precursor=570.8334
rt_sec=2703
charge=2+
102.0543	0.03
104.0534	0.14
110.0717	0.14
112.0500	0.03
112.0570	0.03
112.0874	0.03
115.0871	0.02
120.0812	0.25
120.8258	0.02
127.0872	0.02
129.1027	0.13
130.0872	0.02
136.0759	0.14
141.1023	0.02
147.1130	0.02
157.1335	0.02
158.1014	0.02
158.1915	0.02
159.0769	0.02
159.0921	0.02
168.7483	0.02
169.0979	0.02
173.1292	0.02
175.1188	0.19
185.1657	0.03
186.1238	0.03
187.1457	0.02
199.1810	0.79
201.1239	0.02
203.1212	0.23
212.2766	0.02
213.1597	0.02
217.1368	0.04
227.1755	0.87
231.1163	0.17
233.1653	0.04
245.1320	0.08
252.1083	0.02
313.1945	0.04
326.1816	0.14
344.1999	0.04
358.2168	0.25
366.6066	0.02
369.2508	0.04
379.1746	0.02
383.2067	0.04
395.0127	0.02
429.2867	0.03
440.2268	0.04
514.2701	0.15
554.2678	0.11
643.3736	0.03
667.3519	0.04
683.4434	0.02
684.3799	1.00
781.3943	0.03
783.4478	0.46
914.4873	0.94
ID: LIMVIGGGGPAR
Estimated probability: 90%
Chemical formula: C50H89N15O13S; Precursor error: +3.3 ppm; Backbone bonds with an ion: 5 of 11; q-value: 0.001; Source protein: Uridylate kinase (pyrH, S5ZWB9); Residues: 41-52
Peaks accounted for: 104.0534 is immonium M | 112.0874 is immonium R-NH3 | 141.1023 is PA-CO internal | 169.0979 is PA internal | 175.1188 is y1 | 185.1657 is VI-CO internal | 199.1810 is a2 | 203.1212 is MV-CO internal | 213.1597 is VI internal | 217.1368 is IM-CO internal | 227.1755 is b2 | 231.1163 is MV internal | 245.1320 is IM internal | 326.1816 is y3-NH3 | 344.1999 is IMV internal | 358.2168 is b3 | 383.2067 is y4-NH3 | 440.2268 is y5-NH3 | 514.2701 is y6 | 554.2678 is y7-NH3 | 667.3519 is y8-NH3 | 684.3799 is y8 | 783.4478 is y9 | 914.4873 is y10

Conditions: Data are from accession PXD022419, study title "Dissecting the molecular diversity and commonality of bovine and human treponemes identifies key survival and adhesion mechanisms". The sample: organism: Treponema pedis; material: cell pellet. Protein cleavage by trypsin. Tandem mass spectra were obtained on Q Exactive.